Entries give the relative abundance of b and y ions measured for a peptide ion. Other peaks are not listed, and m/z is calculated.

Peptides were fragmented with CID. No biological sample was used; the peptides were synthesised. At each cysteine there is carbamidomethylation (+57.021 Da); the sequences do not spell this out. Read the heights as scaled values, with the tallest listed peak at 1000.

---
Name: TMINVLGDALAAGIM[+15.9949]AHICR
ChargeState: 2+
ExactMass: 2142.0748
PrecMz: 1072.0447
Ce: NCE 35
mzs: [335.150, 448.234, 460.222, 558.276, 559.291, 585.293, 614.818, 650.337, 656.330, 672.375, 707.850, 729.396, 736.361, 792.903, 803.365, 842.437, 844.423, 848.431, 899.459, 904.974, 915.460, 916.449, 956.001, 973.471, 984.989, 1021.521, 1028.544, 1044.508, 1099.582, 1115.545, 1170.619, 1227.640, 1228.629, 1299.666, 1340.724, 1414.693, 1471.714, 1487.760, 1558.797, 1584.798, 1683.867, 1695.856, 1808.940, 1968.970]
intensities: [77, 51, 51, 51, 128, 179, 51, 77, 179, 77, 51, 77, 77, 77, 333, 77, 154, 77, 205, 103, 256, 308, 77, 692, 128, 103, 436, 1000, 128, 615, 128, 77, 256, 333, 128, 154, 359, 77, 103, 179, 51, 51, 51, 103]
ann: ["y2", "y3", "b4", "y10^2", "b5", "y4", "y11^2", "y12^2", "y5", "b6", "y13^2", "b7", "y14^2", "y15^2", "y6", "y16^2", "b8", "b17^2", "y17^2", "b18^2", "b9", "y7", "y18^2", "y8", "b19^2", "y19^2", "b10", "y9", "b11", "y10", "b12", "b13", "y11", "y12", "b14", "y13", "y14", "b15", "b16", "y15", "y16", "b17", "b18", "b19"]

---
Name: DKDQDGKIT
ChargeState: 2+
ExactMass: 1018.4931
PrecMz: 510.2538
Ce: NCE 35
mzs: [233.150, 244.129, 301.624, 359.156, 394.183, 418.266, 450.725, 452.740, 487.215, 533.293, 602.242, 659.263, 661.352, 776.378, 787.358, 900.442]
intensities: [70, 60, 10, 100, 50, 170, 1000, 310, 170, 40, 160, 30, 70, 140, 290, 40]
ann: ["y2", "b2", "b5^2", "b3", "b7^2", "y4", "b8^2", "y8^2", "b4", "y5", "b5", "b6", "y6", "y7", "b7", "b8"]

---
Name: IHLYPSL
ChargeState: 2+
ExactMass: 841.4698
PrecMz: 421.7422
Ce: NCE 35
mzs: [132.102, 219.134, 251.150, 312.679, 316.187, 356.195, 364.234, 365.200, 479.250, 527.298, 592.334, 624.350, 711.382, 729.393]
intensities: [200, 110, 50, 60, 880, 170, 550, 120, 550, 1000, 20, 130, 950, 30]
ann: ["y1", "y2", "b2", "b5^2", "y3", "b6^2", "b3", "y6^2", "y4", "b4", "y5", "b5", "b6", "y6"]